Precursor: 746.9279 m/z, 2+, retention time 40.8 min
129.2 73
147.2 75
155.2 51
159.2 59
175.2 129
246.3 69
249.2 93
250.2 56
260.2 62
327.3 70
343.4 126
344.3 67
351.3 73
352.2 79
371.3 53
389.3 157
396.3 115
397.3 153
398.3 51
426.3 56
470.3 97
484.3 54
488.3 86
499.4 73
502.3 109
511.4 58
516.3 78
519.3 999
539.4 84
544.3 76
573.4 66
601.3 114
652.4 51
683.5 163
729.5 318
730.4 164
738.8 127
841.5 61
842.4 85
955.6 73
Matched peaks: 147.2 is y1 | 246.3 is y2 | 343.4 is y3 | 841.5 is y8 | 155.2 is b1 | 327.3 is b3 | 426.3 is b4 | 539.4 is b5 | 652.4 is b6 | 129.2 is y1-H2O | 511.4 is a5
Proposed peptide: [Delta:H(2)C(2)]-KGDVIIGANQQPVK [likely]

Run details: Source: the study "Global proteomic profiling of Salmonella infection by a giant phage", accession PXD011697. The analysed material came from Salmonella phage SPN3US. Conditions of this sample: material: cells; medium: M9CA medium with glucose. Protein digestion was performed with trypsin. Source instrument: Orbitrap Fusion Lumos. Fragment m/z values are accurate only to about 0.5.